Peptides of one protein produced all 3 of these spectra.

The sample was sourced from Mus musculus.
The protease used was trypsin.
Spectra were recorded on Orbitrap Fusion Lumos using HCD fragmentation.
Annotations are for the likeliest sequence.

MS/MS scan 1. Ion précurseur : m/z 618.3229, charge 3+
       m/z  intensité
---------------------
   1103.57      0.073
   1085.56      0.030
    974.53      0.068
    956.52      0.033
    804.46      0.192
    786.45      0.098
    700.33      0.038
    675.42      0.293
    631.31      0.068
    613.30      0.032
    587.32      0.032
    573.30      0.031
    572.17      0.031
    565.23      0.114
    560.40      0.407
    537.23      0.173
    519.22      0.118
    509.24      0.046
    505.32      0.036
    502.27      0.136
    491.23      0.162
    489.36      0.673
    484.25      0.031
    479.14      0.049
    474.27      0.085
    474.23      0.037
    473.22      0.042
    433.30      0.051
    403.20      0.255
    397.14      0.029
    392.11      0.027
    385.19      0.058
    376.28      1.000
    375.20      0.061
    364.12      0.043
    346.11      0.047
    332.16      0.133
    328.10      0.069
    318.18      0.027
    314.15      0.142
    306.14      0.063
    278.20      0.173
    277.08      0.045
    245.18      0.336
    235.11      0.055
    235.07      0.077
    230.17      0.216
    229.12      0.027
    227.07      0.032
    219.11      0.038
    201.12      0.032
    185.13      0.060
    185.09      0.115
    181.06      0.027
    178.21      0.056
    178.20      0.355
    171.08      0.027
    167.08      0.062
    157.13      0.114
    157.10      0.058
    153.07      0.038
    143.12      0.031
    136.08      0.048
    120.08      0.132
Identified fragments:
376.28	y(1) +K[TMT6plex]
489.36	y(2) +L
245.18	y(2) 2+
560.40	y(3) +A
675.42	y(4) +D
804.46	y(5) +E
185.13	b(2) +IA
587.32	b(6)
786.45	y(5)-H2O
974.53	y(7)-CH4SO
1103.57	y(8)-CH4SO
157.13	a(2)
157.10	internal-PS-CO
167.08	internal-PS-H2O
185.09	internal-PS
201.12	internal-VE-CO
219.11	internal-FA
229.12	internal-VE
235.07	internal-SM[Oxidation]
235.11	internal-SF
277.08	internal-M[Oxidation]E
306.14	internal-SFA
314.15	internal-PSF-H2O
318.18	internal-FAV
332.16	internal-PSF
346.11	internal-ESM[Oxidation]-H2O
364.12	internal-ESM[Oxidation]
392.11	internal-M[Oxidation]ED
403.20	internal-APSF
479.14	internal-SM[Oxidation]ED
502.27	internal-PSFAV
631.31	internal-PSFAVE
120.08	Imm-F
230.17	whole tag
Assignment: IAPSFAVESM[Oxidation]EDALK[TMT6plex] (firm)

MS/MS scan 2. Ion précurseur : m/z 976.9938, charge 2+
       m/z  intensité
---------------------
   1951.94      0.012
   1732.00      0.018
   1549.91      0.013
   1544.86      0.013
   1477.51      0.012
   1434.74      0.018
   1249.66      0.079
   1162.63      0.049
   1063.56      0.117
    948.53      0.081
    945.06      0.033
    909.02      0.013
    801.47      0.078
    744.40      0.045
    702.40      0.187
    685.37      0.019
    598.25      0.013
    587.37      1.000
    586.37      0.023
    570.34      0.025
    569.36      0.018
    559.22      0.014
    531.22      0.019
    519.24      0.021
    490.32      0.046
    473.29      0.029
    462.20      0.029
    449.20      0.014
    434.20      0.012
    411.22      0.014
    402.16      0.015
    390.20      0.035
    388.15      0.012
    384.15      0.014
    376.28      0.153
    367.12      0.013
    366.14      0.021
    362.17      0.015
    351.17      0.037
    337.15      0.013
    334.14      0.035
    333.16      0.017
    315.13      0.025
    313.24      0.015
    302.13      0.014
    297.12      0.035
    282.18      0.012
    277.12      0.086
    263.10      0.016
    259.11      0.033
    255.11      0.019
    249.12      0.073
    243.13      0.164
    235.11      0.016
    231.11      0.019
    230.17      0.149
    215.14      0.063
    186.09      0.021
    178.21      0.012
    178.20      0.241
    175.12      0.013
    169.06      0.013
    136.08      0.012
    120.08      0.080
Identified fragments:
376.28	y(1) +K[TMT6plex]
490.32	y(2) +N
587.37	y(3) +P
702.40	y(4) +D
801.47	y(5) +V
948.53	y(6) +F
1063.56	y(7) +D
1162.63	y(8) +V
1249.66	y(9) +S
1434.74	y(11) +GQ
243.13	b(2) +IE
390.20	b(3) +F
519.24	b(4) +E
473.29	y(2)-NH3
569.36	y(3)-H2O
570.34	y(3)-NH3
685.37	y(4)-NH3
215.14	a(2)
186.09	internal-GQ
235.11	internal-DF-CO
249.12	internal-EF-CO
259.11	internal-EF-H2O
263.10	internal-DF
277.12	internal-EF
297.12	internal-EGQ-H2O
302.13	internal-SVD
315.13	internal-EGQ
334.14	internal-FEG
362.17	internal-VDF
402.16	internal-EGQS
449.20	internal-SVDF
462.20	internal-FEGQ
120.08	Imm-F
230.17	whole tag
Assignment: IEFEGQSVDFVDPNK[TMT6plex] (firm)

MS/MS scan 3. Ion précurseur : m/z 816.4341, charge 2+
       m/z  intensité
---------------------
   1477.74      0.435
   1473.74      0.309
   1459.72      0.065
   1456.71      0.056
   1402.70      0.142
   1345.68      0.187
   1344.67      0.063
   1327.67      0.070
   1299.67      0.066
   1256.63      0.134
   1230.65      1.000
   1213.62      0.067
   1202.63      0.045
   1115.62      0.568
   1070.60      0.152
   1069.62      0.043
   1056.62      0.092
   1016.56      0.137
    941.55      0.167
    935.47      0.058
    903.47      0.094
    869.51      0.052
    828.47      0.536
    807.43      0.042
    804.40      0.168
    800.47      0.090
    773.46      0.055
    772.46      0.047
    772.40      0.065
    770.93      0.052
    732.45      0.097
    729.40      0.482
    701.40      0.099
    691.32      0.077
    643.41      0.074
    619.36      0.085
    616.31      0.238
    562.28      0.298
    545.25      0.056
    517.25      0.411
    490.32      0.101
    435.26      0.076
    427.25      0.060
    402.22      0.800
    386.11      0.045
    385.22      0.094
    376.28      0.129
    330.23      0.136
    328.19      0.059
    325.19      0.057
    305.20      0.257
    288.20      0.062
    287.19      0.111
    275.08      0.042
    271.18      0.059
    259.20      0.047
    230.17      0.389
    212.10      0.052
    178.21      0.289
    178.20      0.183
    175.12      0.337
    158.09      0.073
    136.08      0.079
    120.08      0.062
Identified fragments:
175.12	y(1) +R
288.20	y(2) +L
562.28	y(4) +C[Carbamidomethyl]N
691.32	y(5) +E
804.40	y(6) +I
903.47	y(7) +V
1016.56	y(8) +L
1115.62	y(9) +V
1230.65	y(10) +D
1345.68	y(11) +N[Deamidated]
287.19	b(1) +[TMT6plex]-G
402.22	b(2) +N[Deamidated]
517.25	b(3) +D
616.31	b(4) +V
729.40	b(5) +L
828.47	b(6) +V
941.55	b(7) +I
1070.60	b(8) +E
1344.67	b(10) +C[Carbamidomethyl]N
158.09	y(1)-NH3
271.18	y(2)-NH3
385.22	y(3)-NH3
545.25	y(4)-NH3
259.20	a(1)
701.40	a(5)
800.47	a(6)
807.43	p-H2O 2+
275.08	internal-C[Carbamidomethyl]N
328.19	internal-DVL
427.25	internal-DVLV
230.17	whole tag
Assignment: [TMT6plex]-GN[Deamidated]DVLVIEC[Carbamidomethyl]NLR (firm)

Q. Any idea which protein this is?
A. Carbamoyl-phosphate synthase [ammonia], mitochondrial (Cps1, Q8C196).

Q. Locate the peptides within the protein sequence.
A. IEFEGQSVDFVDPNK (183-197), IAPSFAVESMEDALK (561-575), GNDVLVIECNLR (1248-1259).

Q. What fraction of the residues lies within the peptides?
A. Residues covered: 42; residues in the protein: 1500; coverage: 3%.